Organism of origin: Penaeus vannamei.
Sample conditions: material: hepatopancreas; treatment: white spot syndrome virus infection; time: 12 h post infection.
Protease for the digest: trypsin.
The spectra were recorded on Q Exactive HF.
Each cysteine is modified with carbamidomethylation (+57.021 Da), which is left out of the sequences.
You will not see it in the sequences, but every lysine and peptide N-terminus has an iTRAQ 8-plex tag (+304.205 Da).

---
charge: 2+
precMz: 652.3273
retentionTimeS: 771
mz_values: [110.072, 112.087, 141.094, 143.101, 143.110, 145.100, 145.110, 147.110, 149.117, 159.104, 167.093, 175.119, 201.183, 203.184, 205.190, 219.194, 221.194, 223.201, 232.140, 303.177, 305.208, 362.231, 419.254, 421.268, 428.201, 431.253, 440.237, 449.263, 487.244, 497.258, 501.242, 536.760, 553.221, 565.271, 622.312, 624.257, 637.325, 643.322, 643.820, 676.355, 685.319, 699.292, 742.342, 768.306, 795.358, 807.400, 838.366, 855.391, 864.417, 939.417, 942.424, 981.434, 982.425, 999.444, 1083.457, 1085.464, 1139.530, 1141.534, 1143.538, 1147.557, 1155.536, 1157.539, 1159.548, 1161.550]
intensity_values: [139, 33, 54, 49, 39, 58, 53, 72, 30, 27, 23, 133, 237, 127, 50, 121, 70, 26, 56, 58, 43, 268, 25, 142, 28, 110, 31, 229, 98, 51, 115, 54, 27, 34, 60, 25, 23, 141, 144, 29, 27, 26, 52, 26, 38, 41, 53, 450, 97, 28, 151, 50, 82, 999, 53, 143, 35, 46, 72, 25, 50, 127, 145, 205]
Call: GSP[+15.9949]GGMGHAGR
P(correct): 0.95
Modifications: oxidation on P3
Error: -0.4 ppm
Share of listed intensity explained: 44%
Bonds covered: 10 of 10
Source protein: Collagen alpha-1(V) chain (C7M84_020993, A0A423SAL8)
Location: 999-1009
Protein's organism: Penaeus vannamei
Interpreted peaks: {"110.072": "imm. H", "112.087": "imm. R-NH3", "175.119": "y1", "232.140": "y2", "303.177": "y3", "362.231": "b1", "421.268": "a2", "428.201": "y9++", "431.253": "b2-H2O", "440.237": "y4", "449.263": "b2", "497.258": "y5", "501.242": "b8++", "536.760": "b9++", "553.221": "int. P[+15.9949]GGMGH", "565.271": "b10++", "643.322": "parent-H2O++", "643.820": "parent-NH3++", "676.355": "b5", "685.319": "y7", "742.342": "y8", "807.400": "b6", "838.366": "y9-NH3", "855.391": "y9", "864.417": "b7", "942.424": "y10"}